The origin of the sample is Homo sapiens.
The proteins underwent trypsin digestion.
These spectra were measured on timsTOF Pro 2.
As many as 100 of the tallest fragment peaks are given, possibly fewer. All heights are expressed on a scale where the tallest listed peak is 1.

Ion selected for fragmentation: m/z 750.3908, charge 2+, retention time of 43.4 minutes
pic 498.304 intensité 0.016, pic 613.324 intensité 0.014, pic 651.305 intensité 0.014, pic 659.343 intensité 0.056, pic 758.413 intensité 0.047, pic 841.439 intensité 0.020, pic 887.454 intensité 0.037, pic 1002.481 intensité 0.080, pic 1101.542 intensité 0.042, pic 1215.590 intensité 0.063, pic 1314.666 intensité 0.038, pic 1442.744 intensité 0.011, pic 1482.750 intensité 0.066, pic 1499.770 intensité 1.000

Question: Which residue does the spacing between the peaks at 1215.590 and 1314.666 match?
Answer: Gap: 99.076 | Match: valine (V) | Residue mass: 99.068

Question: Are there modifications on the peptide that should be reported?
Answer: The answer is no.

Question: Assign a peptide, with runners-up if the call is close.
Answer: GKVNVDEVGGEALGR - very high, 99%

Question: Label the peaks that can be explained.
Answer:
659.343: y7
758.413: y8
887.454: y9
1002.481: y10
1101.542: y11
1215.590: y12
1314.666: y13
1442.744: y14
498.304: b5
613.324: b6
841.439: b8
1499.770: p